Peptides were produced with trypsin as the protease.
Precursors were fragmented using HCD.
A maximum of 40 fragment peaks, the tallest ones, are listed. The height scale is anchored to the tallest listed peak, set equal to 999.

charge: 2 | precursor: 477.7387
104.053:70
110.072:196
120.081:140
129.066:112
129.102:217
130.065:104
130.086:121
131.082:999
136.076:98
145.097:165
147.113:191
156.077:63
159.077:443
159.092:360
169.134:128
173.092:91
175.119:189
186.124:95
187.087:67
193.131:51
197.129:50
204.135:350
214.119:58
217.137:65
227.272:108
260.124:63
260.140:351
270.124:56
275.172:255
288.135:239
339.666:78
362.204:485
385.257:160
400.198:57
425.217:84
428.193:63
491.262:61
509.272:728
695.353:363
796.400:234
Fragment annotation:
F immonium	120.081
AG internal	129.066
y1-H2O	129.102
y1-NH3	130.086
a2	131.082
y1	147.113
b2	159.077
W immonium	159.092
y4-NH3 2+	173.092
y2-H2O	186.124
y2	204.135
b3	260.124
TW-CO internal	260.140
TW-H2O internal	270.124
y3	275.172
TW internal	288.135
y6-NH3 2+	339.666
y4	362.204
y8-H2O 2+	425.217
b4-H2O	428.193
y5-H2O	491.262
y5	509.272
y6	695.353
y7	796.400
Leading candidate: SATWFSAGK [99%]
Modifications: none
Elemental formula: C44H63N11O13
Monoisotopic mass: 953.4607 Da
Mass error: +2.3 ppm
Cleavages seen: 7 of 8
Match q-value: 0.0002
Neutral mass: 953.463 Da